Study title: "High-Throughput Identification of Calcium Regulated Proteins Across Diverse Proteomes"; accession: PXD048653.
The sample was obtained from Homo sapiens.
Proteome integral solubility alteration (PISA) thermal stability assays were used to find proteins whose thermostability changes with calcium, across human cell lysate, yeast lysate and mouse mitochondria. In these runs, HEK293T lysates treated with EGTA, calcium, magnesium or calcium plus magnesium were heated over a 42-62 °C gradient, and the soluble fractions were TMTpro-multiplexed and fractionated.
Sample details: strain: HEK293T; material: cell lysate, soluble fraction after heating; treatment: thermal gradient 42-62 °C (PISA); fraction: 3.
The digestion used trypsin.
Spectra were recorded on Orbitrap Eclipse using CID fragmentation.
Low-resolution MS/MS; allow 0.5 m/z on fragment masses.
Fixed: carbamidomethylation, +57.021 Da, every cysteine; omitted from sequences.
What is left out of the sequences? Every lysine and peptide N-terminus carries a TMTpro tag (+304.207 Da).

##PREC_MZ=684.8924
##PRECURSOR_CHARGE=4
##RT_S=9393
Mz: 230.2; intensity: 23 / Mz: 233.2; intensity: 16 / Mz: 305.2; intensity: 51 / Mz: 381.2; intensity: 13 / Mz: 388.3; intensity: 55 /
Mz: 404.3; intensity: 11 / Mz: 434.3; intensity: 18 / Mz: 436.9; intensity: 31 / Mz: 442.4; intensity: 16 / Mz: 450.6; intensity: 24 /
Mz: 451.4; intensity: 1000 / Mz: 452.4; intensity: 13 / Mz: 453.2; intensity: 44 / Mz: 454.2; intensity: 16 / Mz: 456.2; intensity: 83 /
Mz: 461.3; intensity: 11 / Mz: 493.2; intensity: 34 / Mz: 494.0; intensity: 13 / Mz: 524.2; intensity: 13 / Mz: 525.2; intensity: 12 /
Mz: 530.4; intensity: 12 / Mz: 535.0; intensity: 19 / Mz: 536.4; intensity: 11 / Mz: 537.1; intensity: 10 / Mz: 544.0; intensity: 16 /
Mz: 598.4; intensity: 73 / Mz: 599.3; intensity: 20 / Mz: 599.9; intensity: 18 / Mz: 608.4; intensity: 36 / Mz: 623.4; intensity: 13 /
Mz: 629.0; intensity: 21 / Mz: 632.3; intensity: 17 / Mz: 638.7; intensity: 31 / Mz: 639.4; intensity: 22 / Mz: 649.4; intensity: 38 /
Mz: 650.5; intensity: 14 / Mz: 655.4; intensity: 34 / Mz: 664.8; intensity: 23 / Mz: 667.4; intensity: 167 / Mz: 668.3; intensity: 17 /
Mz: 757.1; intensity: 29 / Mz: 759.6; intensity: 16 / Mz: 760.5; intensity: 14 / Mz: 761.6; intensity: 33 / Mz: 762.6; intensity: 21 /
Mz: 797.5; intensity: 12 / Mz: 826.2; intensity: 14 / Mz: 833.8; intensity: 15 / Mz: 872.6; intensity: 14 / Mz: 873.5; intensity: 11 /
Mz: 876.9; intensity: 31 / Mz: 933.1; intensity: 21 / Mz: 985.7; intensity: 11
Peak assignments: 451.4 = y1 | 452.4 = y1 13C | 608.4 = b8^2 | 638.7 = y6^2 | 761.6 = y8^2 | 933.1 = y11^2
Shortlist:
- VINQILTEMDGM(+15.99)STKK | 70%
- VINQILTEM(+15.99)DGMSTKK | 30%
Localization is not certain.
Source protein: Transitional endoplasmic reticulum ATPase (VCP, P55072)